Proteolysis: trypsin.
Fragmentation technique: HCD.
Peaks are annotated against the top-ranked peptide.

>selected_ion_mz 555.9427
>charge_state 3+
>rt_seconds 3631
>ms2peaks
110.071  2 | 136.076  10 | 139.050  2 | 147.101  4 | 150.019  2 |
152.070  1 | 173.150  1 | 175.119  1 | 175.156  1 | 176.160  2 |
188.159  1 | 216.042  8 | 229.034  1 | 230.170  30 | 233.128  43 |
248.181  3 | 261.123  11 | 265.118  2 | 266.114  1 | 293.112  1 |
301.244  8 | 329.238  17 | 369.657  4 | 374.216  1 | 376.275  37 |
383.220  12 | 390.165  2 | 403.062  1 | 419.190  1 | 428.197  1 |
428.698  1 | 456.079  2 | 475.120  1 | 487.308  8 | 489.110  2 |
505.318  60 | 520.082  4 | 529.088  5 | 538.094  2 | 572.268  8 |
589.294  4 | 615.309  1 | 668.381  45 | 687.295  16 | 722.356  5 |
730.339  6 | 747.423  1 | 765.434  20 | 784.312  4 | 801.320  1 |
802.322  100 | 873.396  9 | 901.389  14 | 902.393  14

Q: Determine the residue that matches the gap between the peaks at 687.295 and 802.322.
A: The gap amounts to 115.027; the matching residue is aspartate (D) at residue mass 115.027.

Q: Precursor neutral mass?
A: 1664.806 Da, which is the difference m/z − 1.00728 multiplied by 3.

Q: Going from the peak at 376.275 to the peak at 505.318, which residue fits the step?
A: The step is 129.043; glutamate (E) has residue mass 129.043 and matches it.

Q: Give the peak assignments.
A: 376.275 -> y1+ +K[TMT6plex], 505.318 -> y2+ +E, 668.381 -> y3+ +Y, 765.434 -> y4+ +P, 383.220 -> y4++, 329.238 -> b1+ +[TMT6plex]-V, 572.268 -> b2+ +Y[Phospho], 687.295 -> b3+ +D, 802.322 -> b4+ +D, 901.389 -> b5+ +V, 487.308 -> y2-H2O+, 747.423 -> y4-H2O+, 374.216 -> y4-H2O++, 784.312 -> b4-H2O+, 301.244 -> a1+, 873.396 -> a5+, 233.128 -> internal PY-CO, 261.123 -> internal PY, 265.118 -> internal YE-CO, 293.112 -> internal YE, 390.165 -> internal PYE, 136.076 -> Imm-Y, 216.042 -> Imm-Y(ph), 230.170 -> intact tag, 902.393 -> b5+ M+1

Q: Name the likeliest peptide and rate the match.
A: {"[TMT6plex]-VY[Phospho]DDVPYEK[TMT6plex]": "very strong"}

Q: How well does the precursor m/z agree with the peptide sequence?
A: Theoretical m/z = 555.9441, thus error = -2.5 ppm.

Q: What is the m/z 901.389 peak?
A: At m/z 901.389 the ion is b5+, which denotes the first 5 residues (VYDDV), charge 1+.

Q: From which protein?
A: Actin filament-associated protein 1-like 1 (AFAP1L1, Q8TED9), residues 556 to 564.